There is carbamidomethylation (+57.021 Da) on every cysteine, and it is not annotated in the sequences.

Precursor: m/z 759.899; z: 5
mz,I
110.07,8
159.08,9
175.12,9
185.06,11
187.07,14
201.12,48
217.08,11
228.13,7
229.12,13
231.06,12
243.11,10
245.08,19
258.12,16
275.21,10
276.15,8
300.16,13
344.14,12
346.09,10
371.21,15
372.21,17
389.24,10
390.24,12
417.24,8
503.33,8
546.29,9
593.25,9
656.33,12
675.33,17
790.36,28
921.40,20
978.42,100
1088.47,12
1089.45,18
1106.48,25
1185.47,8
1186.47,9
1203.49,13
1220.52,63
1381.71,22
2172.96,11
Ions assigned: y2 +KK = 275.21, y5 +HED = 656.33, y12 = 1381.71, y19 = 2172.96, b2 +DL = 229.12, b3 +D = 344.14, a2 = 201.12, internal-DDD = 346.09, imm H = 110.07
Peptide call: DLDEMDDDDDDDDVGDHDDDHPGMEVVLHEDKK (60%); or another sequence or form (40%)
Precursor neutral mass: 3794.459 Da

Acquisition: The peptides result from digestion with trypsin. Source instrument: Orbitrap Fusion Lumos.